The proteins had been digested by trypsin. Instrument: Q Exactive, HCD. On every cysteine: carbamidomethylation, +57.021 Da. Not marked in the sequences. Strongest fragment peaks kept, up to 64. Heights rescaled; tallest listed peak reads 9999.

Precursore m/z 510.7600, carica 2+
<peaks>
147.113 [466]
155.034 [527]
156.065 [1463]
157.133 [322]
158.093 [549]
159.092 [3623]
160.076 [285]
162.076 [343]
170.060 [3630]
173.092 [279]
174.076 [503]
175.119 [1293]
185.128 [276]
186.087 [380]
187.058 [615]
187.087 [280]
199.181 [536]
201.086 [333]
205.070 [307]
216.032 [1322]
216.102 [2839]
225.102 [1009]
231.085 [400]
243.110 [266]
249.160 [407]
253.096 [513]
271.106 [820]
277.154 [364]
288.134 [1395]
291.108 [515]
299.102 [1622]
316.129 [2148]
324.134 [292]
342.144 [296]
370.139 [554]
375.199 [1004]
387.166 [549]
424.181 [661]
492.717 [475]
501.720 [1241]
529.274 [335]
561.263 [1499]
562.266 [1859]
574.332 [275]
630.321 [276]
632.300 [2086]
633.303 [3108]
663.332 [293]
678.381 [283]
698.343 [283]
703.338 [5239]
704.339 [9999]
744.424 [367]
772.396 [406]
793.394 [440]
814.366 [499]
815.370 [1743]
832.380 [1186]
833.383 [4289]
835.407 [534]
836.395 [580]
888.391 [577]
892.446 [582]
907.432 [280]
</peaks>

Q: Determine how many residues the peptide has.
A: It has 9 residues.

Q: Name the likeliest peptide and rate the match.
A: LADM[Oxidation]NATIR (almost certain, 98%)

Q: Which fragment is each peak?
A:
y1 175.119
y5 574.332
y7 836.395
y8 907.432
b2 185.128
y1-17 158.093
y6-17 704.339
y7-64 772.396
a2 157.133

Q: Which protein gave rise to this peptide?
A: Solute carrier family 40 member (SLC40A1, A0JNB7), residues 170 to 178.

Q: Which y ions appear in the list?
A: y1, y5, y7 and y8.

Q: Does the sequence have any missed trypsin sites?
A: None.